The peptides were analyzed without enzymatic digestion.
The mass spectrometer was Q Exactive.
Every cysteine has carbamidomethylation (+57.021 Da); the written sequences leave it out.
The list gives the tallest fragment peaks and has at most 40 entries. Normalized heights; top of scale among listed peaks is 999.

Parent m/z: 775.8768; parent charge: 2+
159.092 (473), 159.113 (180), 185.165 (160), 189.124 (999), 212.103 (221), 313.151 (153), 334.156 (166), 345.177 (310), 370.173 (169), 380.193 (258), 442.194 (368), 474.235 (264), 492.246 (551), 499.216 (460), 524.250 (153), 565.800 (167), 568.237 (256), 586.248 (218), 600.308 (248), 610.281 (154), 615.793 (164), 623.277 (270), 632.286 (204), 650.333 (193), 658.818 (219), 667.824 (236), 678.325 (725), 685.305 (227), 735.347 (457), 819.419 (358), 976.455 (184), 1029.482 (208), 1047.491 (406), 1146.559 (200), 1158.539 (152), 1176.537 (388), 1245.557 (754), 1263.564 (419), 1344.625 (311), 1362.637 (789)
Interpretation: TDKFWGPSGAESVIG
Match confidence: 99%
Mods: none
Precursor mass error: -1.4 ppm
Backbone bonds with an ion: 9 of 14
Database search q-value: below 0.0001
Protein match: Glypican-1 (Gpc1, Q9QZF2)
Taxon: Mus musculus
Residues whose order the peaks leave open: T1-K3, P7-G9, I14-G15
Ions assigned: 159.09 [imm(W)], 189.12 [y2], 313.15 [PSGA internal], 334.16 [FW internal], 345.18 [b3], 442.19 [PSGAE internal], 474.24 [b4-H2O], 492.25 [b4], 524.25 [b10++], 623.28 [b12-H2O++], 632.29 [b12++], 650.33 [a5], 678.33 [b5], 735.35 [b6], 976.46 [b9], 1029.48 [b10-H2O], 1047.49 [b10], 1176.54 [b11], 1245.56 [b12-H2O], 1263.56 [b12], 1344.63 [b13-H2O], 1362.64 [b13]